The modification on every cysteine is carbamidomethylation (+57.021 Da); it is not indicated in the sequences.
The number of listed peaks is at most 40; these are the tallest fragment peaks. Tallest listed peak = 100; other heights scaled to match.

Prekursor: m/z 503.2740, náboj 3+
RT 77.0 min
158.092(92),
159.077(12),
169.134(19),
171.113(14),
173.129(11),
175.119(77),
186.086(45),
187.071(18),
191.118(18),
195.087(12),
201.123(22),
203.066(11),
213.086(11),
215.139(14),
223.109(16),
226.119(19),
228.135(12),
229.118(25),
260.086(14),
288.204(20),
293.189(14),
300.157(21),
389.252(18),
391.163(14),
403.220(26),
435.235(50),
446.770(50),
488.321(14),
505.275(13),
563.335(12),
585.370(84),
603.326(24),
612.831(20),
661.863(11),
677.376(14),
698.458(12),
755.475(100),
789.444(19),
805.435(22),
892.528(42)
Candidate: NAVEAMHGLPVTIR
Confidence: high, 99%
Modifications: none
Chemical formula: C65H110N20O19S
Theoretical neutral mass: 1506.7977 Da
Precursor error: +1.6 ppm
Order taken from the database: N1-A2, V3-M6
Fragment ions: y7 = 755.48; a2 = 158.09; y5 = 585.37; y1 = 175.12; y8^2+ = 446.77; b2 = 186.09; y8 = 892.53; internal VE = 229.12; y11-H2O^2+ = 603.33; internal VT = 201.12; internal AVE = 300.16; y2 = 288.20; y3 = 389.25; internal TI = 215.14; y5^2+ = 293.19; y4 = 488.32; internal AV = 171.11; internal HG = 195.09; y6 = 698.46; internal VT-CO = 173.13; y12^2+ = 661.86

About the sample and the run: Sample origin: Cupriavidus metallidurans CH34. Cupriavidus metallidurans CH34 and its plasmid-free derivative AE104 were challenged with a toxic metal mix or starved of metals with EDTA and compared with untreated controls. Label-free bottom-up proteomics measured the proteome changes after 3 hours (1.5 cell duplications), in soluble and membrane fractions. Experimental condition: medium: Tris-buffered mineral salt medium with sodium gluconate. Enzymatic digestion was performed using trypsin. The spectra come from Orbitrap Exploris 480, and fragmentation was by HCD.